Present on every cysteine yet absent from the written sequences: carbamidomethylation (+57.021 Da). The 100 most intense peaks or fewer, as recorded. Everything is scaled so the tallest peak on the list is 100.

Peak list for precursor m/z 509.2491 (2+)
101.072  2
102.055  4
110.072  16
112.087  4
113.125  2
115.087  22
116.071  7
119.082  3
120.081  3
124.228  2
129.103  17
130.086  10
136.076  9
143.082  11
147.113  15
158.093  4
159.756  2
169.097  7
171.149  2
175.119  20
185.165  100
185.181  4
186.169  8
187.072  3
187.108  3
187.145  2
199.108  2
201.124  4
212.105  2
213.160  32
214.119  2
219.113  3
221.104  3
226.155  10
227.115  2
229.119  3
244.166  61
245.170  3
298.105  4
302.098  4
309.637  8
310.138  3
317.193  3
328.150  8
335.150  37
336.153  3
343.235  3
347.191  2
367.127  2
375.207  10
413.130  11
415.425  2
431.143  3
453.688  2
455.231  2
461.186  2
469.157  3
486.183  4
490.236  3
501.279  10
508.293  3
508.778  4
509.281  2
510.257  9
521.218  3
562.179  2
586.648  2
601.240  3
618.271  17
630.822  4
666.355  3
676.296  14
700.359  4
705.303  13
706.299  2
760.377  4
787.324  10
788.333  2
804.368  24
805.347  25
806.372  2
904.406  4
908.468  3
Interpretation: IVEGEDMPK
Confidence: 0.99
Runners-up: none
Monoisotopic mass: 1016.4848 Da | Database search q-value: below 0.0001 | From protein: ATP-dependent RNA helicase ded1 (drh-9, Q9P6U9) | Residues: 377-385 | Precursor neutral mass: 1016.484 Da | Stretches of unproven order: G4-E5
Interpreted peaks: 147.113 (y1), 244.166 (y2), 375.207 (y3), 490.236 (y4), 676.296 (y6), 805.347 (y7), 904.406 (y8), 213.160 (b2), 129.103 (y1-H2O), 130.086 (y1-NH3), 226.155 (y2-H2O), 787.324 (y7-H2O), 185.165 (a2), 187.072 (int EG), 201.124 (int VE-CO), 229.119 (int VE), 302.098 (int GED), 431.143 (int EGED), 102.055 (imm E), 186.169 (a2 M+1), 245.170 (y2 M+1), 788.333 (y7-H2O M+1)

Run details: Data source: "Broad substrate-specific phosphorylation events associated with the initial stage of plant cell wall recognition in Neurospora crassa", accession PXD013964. The sample was taken from Neurospora crassa. Sample details: strain: FGSC 2489; genotype: wild type; medium: Vogel's salts, pre-grown on 2% sucrose; treatment: D-galacturonic acid + L-rhamnose; dose: 1 mM each; time: 2 minute. Peptides were generated by digestion with trypsin. Acquisition instrument: Q Exactive.